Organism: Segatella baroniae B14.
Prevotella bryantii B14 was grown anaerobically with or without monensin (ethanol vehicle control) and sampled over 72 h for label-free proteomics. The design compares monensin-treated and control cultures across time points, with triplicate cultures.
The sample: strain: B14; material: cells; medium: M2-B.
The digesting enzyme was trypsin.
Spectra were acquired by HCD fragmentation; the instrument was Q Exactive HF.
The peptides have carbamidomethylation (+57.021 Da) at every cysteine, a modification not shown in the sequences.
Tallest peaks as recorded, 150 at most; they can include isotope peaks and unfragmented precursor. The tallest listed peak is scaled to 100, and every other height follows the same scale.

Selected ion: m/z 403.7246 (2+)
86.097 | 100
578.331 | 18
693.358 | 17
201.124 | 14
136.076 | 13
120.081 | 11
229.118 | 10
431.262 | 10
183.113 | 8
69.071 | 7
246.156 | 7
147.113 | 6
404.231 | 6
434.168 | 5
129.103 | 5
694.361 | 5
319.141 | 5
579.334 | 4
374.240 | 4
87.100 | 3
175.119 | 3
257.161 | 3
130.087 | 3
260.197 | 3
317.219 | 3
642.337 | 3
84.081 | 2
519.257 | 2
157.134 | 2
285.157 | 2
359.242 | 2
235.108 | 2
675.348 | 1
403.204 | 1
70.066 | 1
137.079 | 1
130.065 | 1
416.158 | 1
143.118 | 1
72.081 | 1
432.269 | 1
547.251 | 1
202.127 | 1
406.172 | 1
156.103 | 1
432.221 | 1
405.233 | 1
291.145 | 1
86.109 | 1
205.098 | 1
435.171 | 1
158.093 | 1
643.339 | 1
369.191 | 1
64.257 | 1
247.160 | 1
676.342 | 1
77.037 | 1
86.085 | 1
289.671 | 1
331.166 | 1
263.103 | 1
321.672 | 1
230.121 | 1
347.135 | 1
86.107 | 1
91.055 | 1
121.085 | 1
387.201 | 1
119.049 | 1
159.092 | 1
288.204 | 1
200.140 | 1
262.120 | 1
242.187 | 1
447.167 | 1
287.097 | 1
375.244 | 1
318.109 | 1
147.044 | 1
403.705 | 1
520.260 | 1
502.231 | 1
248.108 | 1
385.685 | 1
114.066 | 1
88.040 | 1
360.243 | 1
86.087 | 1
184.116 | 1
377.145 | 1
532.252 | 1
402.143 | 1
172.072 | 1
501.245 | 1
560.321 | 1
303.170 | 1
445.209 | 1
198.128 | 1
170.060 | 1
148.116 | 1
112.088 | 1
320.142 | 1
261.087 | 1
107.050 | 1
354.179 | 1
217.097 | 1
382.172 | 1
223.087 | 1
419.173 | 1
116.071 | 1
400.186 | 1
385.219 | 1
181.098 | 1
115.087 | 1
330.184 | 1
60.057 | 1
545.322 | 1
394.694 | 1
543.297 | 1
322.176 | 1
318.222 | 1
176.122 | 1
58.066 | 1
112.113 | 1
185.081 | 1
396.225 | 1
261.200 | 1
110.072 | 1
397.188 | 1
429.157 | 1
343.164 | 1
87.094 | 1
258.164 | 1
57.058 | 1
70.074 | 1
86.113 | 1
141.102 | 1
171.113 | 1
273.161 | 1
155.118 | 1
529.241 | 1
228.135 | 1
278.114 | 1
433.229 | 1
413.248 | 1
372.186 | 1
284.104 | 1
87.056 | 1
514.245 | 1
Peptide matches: {"IDFGGGIK": "99%"}
Modifications: none
Calculated mass: 805.4334 Da
Precursor mass error: +1.5 ppm
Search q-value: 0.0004
Organism: Segatella baroniae
Stretches of unproven order: none
Explained peaks: 84.08 imm(K-17) | 86.10 imm(L/I) | 88.04 imm(D) | 120.08 imm(F) | 121.09 imm(F) iso1 | 129.10 y1-18 | 130.09 y1-17 | 143.12 int(GI-28) | 147.11 y1 | 148.12 y1 iso1 | 171.11 int(GI) | 172.07 int(GGG) | 201.12 a2 | 202.13 a2 iso1 | 205.10 int(FG) | 228.14 int(GGI) | 229.12 b2 | 230.12 b2 iso1 | 235.11 int(DF-28) | 242.19 y2-18 | 260.20 y2 | 261.20 y2 iso1 | 262.12 int(FGG) | 263.10 int(DF) | 285.16 int(GGGI) | 289.67 y6^2+ | 317.22 y3 | 318.22 y3 iso1 | 319.14 int(FGGG) | 320.14 int(FGGG) iso1 | 374.24 y4 | 375.24 y4 iso1 | 377.15 int(DFGG) | 431.26 y5 | 432.27 y5 iso1 | 519.26 a6 | 520.26 a6 iso1 | 529.24 b6-18 | 547.25 b6 | 578.33 y6 | 579.33 y6 iso1 | 675.35 y7-18 | 693.36 y7 | 694.36 y7 iso1